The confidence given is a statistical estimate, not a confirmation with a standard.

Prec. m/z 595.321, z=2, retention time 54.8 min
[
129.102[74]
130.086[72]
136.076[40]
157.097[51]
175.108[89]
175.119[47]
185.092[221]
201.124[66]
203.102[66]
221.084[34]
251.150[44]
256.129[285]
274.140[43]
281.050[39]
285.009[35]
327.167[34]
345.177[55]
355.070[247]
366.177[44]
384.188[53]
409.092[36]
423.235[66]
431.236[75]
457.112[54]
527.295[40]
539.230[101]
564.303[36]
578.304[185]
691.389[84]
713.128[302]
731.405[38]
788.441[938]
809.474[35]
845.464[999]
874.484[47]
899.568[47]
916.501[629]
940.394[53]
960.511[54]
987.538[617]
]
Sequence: TTAAGPLFQQR [0.99]
Modifications: none
Monoisotopic mass: 1188.6251 Da
Cleavages seen: 8 of 10
Organism: Homo sapiens
Observed mass: 1188.627 Da
Residues whose order the peaks leave open: none
Labelled peaks:
a2 175.108
y1 175.119
b2-H2O 185.092
b2 203.102
b3-H2O 256.129
b3 274.140
b4-H2O 327.167
b4 345.177
b5-H2O 384.188
y7(2+) 423.235
y3 431.236
y4 578.304
y5 691.389
y6 788.441
y7 845.464
y8 916.501
y9 987.538

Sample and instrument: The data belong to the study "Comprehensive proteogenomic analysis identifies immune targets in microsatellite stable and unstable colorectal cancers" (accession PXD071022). The sample material stems from Homo sapiens. Sample conditions: material: primary tumor tissue (colon); clinical group: colorectal adenocarcinoma; extract: HLA class I peptides (W6/32 immunoprecipitation). No protease was added before measurement. MS/MS acquired on Orbitrap Ascend.